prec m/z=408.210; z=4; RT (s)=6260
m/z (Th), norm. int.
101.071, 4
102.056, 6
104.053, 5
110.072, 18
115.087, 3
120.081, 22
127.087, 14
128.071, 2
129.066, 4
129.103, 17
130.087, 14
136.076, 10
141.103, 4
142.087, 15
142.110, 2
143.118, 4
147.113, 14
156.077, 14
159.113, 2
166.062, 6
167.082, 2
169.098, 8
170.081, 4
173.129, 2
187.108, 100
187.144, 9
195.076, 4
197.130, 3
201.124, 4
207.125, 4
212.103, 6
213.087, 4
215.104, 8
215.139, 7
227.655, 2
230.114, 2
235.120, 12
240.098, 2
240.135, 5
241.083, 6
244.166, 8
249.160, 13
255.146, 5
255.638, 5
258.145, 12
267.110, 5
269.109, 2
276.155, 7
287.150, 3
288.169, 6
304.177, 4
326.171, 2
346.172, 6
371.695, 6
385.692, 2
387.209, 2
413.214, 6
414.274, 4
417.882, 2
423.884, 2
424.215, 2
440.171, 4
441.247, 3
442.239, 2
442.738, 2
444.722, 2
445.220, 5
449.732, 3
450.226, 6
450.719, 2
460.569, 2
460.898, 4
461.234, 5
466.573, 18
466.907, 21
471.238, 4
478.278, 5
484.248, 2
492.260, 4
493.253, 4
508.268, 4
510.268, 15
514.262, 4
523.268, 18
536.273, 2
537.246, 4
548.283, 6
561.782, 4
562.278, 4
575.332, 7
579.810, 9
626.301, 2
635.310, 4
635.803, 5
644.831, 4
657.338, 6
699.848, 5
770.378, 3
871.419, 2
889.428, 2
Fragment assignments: 147.11 = y1 +K; 276.16 = y2 +E; 413.21 = y3 +H; 510.27 = y4 +P; 255.64 = y4²⁺; 449.73 = y7²⁺ +RMT; 523.27 = y8²⁺ +F; 579.81 = y9²⁺ +I; 215.10 = b2 +DV; 129.10 = y1-H2O; 130.09 = y1-NH3; 258.15 = y2-H2O; 492.26 = y4-H2O; 514.26 = y8-H2O²⁺; 699.85 = y11-NH3²⁺; 187.11 = a2; 101.07 = imm Q; 102.06 = imm E; 104.05 = imm M; 110.07 = imm H; 120.08 = imm F
Rank 1: DVQEIFRMTPHEK
Match confidence: 99%
PTMs: none; Formula: C71H112N20O22S; Bonds covered: 8 of 12; Protein match: Spliceosome RNA helicase DDX39B (DDX39B, Q13838); Protein positions: 210-222; Organism: Homo sapiens; Neutral mass: 1628.811 Da

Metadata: The sample under study is from Homo sapiens. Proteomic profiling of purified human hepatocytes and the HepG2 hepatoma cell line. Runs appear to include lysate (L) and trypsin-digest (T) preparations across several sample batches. Sample conditions: method: Q Exactive, LC-MS/MS. For digestion, trypsin was used. These are HCD spectra.